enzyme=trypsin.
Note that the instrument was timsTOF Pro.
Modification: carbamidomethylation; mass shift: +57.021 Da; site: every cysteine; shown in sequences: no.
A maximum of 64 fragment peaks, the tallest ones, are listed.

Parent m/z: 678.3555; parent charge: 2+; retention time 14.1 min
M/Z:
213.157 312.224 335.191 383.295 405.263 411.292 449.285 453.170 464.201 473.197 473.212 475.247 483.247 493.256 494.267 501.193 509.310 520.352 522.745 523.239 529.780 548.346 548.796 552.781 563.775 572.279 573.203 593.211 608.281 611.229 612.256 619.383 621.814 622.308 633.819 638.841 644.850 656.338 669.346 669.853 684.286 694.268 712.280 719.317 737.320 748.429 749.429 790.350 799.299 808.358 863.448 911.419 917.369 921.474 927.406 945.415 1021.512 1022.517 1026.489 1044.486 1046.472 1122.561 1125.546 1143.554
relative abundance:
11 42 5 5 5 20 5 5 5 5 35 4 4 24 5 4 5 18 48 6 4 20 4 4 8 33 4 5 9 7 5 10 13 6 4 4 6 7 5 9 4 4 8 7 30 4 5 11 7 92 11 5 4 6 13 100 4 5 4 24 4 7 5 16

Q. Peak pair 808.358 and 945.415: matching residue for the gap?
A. The two peaks differ by 137.057; this matches histidine (H), residue mass 137.059.

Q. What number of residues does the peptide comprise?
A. The peptide is 13 residues long.

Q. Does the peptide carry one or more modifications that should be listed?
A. No, none to report.

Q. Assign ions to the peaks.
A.
335.191,y3 +TSK
493.256,y5 +GT
608.281,y6 +D
737.320,y7 +E
808.358,y8 +A
945.415,y9 +H
473.212,y9(2+)
1044.486,y10 +V
522.745,y10(2+)
1143.554,y11 +V
572.279,y11(2+)
621.814,y12(2+) +V
213.157,b2 +LV
312.224,b3 +V
411.292,b4 +V
548.346,b5 +H
619.383,b6 +A
748.429,b7 +E
863.448,b8 +D
1021.512,b10 +GT
1122.561,b11 +T
475.247,y5-H2O
719.317,y7-H2O
790.350,y8-H2O
927.406,y9-H2O
464.201,y9-H2O(2+)
1026.489,y10-H2O
1125.546,y11-H2O
563.775,y11-NH3(2+)
552.781,b11-H2O(2+)
383.295,a4
520.352,a5
669.346,precursor-H2O(2+)
669.853,precursor-NH3(2+)
453.170,HAED internal
1022.517,b10 iso1

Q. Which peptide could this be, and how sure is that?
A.
1) LVVVHAEDGTTSK | 99%

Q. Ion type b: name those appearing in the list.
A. b2, b3, b4, b5, b6, b7, b8, b10 and b11.

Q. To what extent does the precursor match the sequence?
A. Theoretical m/z = 678.3619, thus error = -9.4 ppm.

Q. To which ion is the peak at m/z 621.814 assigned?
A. The ion at m/z 621.814 is y12(2+), corresponding to the last 12 residues (VVVHAEDGTTSK), charge 2+.

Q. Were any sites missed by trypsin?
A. The peptide contains none.